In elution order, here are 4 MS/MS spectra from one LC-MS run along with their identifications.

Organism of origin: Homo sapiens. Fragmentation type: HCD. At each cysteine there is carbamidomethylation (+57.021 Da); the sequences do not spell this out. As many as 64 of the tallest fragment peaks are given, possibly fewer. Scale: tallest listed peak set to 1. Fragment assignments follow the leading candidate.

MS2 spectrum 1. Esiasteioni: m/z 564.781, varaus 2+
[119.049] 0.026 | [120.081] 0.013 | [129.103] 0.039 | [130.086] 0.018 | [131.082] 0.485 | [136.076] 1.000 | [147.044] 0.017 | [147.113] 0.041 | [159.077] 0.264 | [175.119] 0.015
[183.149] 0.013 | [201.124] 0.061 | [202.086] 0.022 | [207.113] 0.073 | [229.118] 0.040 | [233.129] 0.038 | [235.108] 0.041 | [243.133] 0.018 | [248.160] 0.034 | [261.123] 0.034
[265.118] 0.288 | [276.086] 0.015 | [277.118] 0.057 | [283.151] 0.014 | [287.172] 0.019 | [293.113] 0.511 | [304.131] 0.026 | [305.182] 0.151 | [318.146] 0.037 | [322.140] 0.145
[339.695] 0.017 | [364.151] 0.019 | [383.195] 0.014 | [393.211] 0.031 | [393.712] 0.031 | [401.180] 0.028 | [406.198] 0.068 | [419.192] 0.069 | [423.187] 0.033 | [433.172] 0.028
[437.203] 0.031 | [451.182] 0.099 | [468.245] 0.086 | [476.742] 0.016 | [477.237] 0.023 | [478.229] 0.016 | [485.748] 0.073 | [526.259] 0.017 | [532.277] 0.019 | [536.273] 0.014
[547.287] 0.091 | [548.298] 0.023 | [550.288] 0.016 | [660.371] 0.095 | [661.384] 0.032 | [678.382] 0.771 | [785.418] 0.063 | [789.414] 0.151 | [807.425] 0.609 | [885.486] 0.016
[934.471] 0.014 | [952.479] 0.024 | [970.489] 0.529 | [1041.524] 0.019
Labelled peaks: 129.103 -> y1-18; 130.086 -> y1-17; 131.082 -> a2; 136.076 -> imm Y; 147.113 -> y1; 159.077 -> b2; 207.113 -> int. AY-28; 233.129 -> int. PY-28; 235.108 -> int. AY; 243.133 -> int. EL; 248.160 -> y2; 261.123 -> int. PY; 265.118 -> int. YE-28; 283.151 -> y5^2; 287.172 -> y3-18; 293.113 -> int. YE; 304.131 -> b3-18; 305.182 -> y3; 318.146 -> int. PYG; 322.140 -> b3; 339.695 -> y6^2; 364.151 -> int. AYE; 406.198 -> int. YEL; 419.192 -> int. PYGT; 423.187 -> a4; 433.172 -> b4-18; 451.182 -> b4; 468.245 -> y4; 476.742 -> y8-18^2; 477.237 -> y8-17^2; 485.748 -> y8^2; 547.287 -> y5-18; 660.371 -> y6-18; 678.382 -> y6; 789.414 -> y7-18; 807.425 -> y7; 952.479 -> y8-18; 970.489 -> y8; 1041.524 -> y9
ID: SAYELPYGTK
Match probability: 99%
PTMs: none | Intensity explained: 90%

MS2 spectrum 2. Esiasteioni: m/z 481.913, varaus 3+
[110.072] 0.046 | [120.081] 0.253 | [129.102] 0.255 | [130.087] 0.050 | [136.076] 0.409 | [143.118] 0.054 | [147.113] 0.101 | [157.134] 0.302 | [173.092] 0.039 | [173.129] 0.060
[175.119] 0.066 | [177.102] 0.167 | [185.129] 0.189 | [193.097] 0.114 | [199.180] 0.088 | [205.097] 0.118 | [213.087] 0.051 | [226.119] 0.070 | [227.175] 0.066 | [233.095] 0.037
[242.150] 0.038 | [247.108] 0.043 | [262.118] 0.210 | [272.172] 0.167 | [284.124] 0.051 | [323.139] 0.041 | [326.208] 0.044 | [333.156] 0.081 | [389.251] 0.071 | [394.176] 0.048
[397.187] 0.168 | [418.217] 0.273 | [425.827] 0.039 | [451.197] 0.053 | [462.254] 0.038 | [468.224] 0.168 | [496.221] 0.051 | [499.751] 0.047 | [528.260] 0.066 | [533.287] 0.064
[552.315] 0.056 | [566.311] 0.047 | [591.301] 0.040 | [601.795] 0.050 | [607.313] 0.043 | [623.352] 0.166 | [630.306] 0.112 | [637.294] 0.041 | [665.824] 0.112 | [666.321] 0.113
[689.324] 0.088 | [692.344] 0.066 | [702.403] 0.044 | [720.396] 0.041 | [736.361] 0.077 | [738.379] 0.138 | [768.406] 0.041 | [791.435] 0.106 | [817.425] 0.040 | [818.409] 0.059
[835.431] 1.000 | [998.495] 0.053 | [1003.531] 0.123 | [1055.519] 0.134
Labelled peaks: 120.081 -> imm F; 129.102 -> y1-18; 130.087 -> y1-17; 136.076 -> imm Y; 147.113 -> y1; 157.134 -> a2; 177.102 -> int. GF-28; 185.129 -> b2; 205.097 -> int. GF; 213.087 -> int. PD; 242.150 -> b3; 262.118 -> int. GFG; 284.124 -> int. PDA; 333.156 -> int. AGFG; 389.251 -> y3; 418.217 -> y7^2; 499.751 -> y8^2; 528.260 -> y9^2; 552.315 -> y4; 601.795 -> y10^2; 623.352 -> y5; 630.306 -> y11^2; 665.824 -> y12^2; 666.321 -> y12^2 iso1; 689.324 -> int. PDAYNK; 738.379 -> y6; 817.425 -> y7-18; 818.409 -> y7-17; 835.431 -> y7; 998.495 -> y8; 1055.519 -> y9
ID: IAGFGYPDAYNKK
Match probability: 99%
PTMs: none | Intensity explained: 68%

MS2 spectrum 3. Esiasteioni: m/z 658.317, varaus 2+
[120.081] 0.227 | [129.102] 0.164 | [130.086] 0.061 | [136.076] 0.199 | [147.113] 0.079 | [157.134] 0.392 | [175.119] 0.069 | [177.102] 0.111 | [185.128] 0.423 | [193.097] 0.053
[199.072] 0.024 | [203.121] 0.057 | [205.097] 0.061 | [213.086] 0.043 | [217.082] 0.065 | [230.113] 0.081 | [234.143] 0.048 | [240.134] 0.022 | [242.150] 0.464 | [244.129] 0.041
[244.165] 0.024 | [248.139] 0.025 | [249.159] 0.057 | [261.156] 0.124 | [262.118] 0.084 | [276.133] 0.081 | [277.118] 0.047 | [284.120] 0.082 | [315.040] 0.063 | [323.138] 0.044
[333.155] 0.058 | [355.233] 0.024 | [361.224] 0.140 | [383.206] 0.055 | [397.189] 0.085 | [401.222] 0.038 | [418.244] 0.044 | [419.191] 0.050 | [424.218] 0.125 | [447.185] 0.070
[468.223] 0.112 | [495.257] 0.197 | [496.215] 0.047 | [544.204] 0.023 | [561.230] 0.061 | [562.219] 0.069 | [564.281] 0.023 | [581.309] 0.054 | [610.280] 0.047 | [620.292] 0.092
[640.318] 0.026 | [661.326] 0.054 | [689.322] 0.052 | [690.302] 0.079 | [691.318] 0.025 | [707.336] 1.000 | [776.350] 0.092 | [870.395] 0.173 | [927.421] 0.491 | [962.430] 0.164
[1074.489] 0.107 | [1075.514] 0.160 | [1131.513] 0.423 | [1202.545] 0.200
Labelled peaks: 120.081 -> imm F; 129.102 -> y1-18; 130.086 -> y1-17; 136.076 -> imm Y; 147.113 -> y1; 157.134 -> a2; 177.102 -> int. GF-28; 185.128 -> b2; 205.097 -> int. GF; 213.086 -> int. PD; 242.150 -> b3; 244.129 -> y2-17; 261.156 -> y2; 262.118 -> int. GFG; 276.133 -> int. AGF; 333.155 -> int. AGFG; 424.218 -> y3; 447.185 -> int. YPDA; 495.257 -> y4; 561.230 -> int. PDAYN; 610.280 -> y5; 689.322 -> y6-18; 690.302 -> y6-17; 707.336 -> y6; 870.395 -> y7; 927.421 -> y8; 1074.489 -> y9; 1131.513 -> y10; 1202.545 -> y11
ID: IAGFGYPDAYNK
Match probability: 99%
PTMs: none | Intensity explained: 72%

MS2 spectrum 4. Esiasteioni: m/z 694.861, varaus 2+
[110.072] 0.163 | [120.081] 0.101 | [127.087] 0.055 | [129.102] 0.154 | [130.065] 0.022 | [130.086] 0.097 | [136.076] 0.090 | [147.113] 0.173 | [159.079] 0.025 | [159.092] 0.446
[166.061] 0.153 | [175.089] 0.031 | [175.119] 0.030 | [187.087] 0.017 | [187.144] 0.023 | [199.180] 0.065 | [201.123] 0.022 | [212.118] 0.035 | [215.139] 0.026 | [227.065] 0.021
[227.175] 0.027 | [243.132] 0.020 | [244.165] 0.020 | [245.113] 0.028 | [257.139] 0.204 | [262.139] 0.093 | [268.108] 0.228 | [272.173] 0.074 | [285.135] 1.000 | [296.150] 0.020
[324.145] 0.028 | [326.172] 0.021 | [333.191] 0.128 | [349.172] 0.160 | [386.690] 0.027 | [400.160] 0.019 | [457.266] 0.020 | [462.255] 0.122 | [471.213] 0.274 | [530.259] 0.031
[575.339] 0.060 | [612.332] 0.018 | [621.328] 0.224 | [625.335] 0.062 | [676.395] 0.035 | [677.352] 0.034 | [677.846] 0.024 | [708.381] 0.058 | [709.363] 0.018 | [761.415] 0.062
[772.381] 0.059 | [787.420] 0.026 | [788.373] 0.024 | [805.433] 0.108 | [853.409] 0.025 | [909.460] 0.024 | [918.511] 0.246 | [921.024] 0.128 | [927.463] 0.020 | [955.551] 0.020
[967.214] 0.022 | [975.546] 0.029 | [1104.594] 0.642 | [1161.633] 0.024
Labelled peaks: 110.072 -> imm H; 120.081 -> imm F; 129.102 -> y1-18; 130.086 -> y1-17; 147.113 -> y1; 159.092 -> imm W; 187.144 -> int. TI-28; 199.180 -> int. IL-28; 201.123 -> int. LS; 215.139 -> int. TI; 227.175 -> int. IL; 243.132 -> int. IE; 245.113 -> y2-17; 257.139 -> a2; 262.139 -> y2; 285.135 -> b2; 296.150 -> int. HW-28; 324.145 -> int. HW; 349.172 -> y3; 457.266 -> int. IETI; 462.255 -> y4; 471.213 -> b3; 530.259 -> int. WIET; 575.339 -> y5; 612.332 -> y10-18^2; 621.328 -> y10^2; 676.395 -> y6; 787.420 -> y7-18; 805.433 -> y7; 909.460 -> b7-18; 918.511 -> y8; 927.463 -> b7; 1104.594 -> y9
ID: FHWIETILSDK
Match probability: 99%
PTMs: none | Intensity explained: 75%